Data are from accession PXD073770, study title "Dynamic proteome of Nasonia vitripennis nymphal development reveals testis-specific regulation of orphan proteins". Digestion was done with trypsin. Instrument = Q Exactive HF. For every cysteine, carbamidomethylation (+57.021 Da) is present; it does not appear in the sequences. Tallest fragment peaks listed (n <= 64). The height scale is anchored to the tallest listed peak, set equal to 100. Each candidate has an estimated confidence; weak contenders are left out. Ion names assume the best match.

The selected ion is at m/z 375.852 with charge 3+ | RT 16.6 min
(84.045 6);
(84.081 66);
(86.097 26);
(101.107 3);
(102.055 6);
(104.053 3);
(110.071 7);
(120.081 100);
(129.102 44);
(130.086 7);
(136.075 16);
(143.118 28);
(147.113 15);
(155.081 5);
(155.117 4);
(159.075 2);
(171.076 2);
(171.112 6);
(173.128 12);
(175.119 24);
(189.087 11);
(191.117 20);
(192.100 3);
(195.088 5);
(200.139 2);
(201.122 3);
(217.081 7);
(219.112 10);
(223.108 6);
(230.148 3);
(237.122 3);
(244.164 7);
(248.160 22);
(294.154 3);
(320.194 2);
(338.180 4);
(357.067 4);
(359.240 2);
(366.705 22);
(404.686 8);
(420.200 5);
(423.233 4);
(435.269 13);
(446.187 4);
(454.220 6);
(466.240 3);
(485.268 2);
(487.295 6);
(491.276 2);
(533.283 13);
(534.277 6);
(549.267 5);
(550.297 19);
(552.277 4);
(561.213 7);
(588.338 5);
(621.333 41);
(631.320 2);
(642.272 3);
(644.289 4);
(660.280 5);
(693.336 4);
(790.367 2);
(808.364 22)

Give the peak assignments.
y1 +K = 147.113; y2 +T = 248.160; y4 +KD = 491.276; y6 +SD = 693.336; y7 +N(+0.98) = 808.364; y7²⁺ = 404.686; y8²⁺ +V = 454.220; b2 +FA = 219.112; y1-H2O = 129.102; y1-NH3 = 130.086; y2-H2O = 230.148; a2 = 191.117; N(+0.98)SDK internal = 446.187; K-NH3 immonium = 84.081; K immonium = 101.107; F immonium = 120.081

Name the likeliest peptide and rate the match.
- FAVN(+0.98)SDKDTK (firm, 99%)

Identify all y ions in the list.
y1, y2, y4, y6, y7 and y8.

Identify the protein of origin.
Uncharacterized protein (100118531, A0A7M6UVR8), residues 515 to 524; the same sequence is also encoded elsewhere (other genes: 1).